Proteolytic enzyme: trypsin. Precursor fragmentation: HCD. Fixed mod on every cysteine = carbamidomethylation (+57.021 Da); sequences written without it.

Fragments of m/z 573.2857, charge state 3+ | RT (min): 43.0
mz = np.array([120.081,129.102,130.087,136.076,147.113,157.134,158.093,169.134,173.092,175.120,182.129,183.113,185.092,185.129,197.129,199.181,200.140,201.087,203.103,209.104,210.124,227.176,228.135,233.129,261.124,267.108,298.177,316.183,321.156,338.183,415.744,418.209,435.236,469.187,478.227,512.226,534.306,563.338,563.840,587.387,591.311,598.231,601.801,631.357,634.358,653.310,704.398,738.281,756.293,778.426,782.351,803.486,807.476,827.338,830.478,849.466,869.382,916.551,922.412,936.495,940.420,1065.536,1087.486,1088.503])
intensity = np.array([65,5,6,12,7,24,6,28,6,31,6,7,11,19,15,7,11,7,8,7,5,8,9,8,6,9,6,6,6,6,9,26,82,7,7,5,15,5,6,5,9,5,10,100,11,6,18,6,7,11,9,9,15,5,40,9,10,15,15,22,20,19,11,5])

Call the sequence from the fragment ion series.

Converting the precursor at m/z 573.2857 (3+) to neutral mass gives 1716.835 Da.

y series (read from the C-terminus; start 19.018, water plus a proton):
y1 175.120: +156.102 = R
y2 338.183: +163.063 = Y
y3 435.236: +97.053 = P
y4 534.306: +99.070 = V
y5 631.357: +97.051 = P
y6 778.426: +147.069 = F
y7 849.466: +71.040 = A
y8 936.495: +87.029 = S
y9 1065.536: +129.041 = E
Interval from the last y ion to the full peptide (MH+): 652.31 = a stretch that the mass alone does not identify

The b series is read from the N-terminus and starts from a proton (1.007):
b2 185.129: +184.122 = possibly A + L/I
b ion 653.310: +468.181 = a stretch that the mass alone does not identify
b ion 782.351: +129.041 = E
b ion 869.382: +87.031 = S
b ion 940.420: +71.038 = A
b ion 1087.486: +147.066 = F

The steps fix [184.122][468.181]ESAFPVPYR, where a mass stands for residues that they leave open.

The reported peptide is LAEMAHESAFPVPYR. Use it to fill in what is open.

LA weighs 184.121, for the gap of 184.122.
EMAH weighs 468.179, for the gap of 468.181.
Total: 1716.829 Da calculated, 1716.835 Da from the precursor.

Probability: 0.99
Peak assignments: F immonium at 120.081, Y immonium at 136.076, a2 at 157.134, y1-17 at 158.093, internal-PV-28 at 169.134, internal-AE-28 at 173.092, y1 at 175.120, b2 at 185.129, internal-PV at 197.129, internal-AE at 201.087, internal-AH at 209.104, internal-PY-28 at 233.129, internal-PY at 261.124, internal-HE at 267.108, y5^2 at 316.183, y2-17 at 321.156, y2 at 338.183, y3-17 at 418.209, y3 at 435.236, internal-EMAH at 469.187, y4 at 534.306, y10^2 at 601.801, y5 at 631.357, b6 at 653.310, y6 at 778.426, b7 at 782.351, y7 at 849.466, b8 at 869.382, b9-18 at 922.412, y8 at 936.495, b9 at 940.420, y9 at 1065.536, b10 at 1087.486
Looks chimeric with: QVLVLITSDR, charge 2, m/z 572.34; its peaks: b2 at 228.135, y4 at 478.227, y5 at 591.311, y6 at 704.398, y8 at 916.551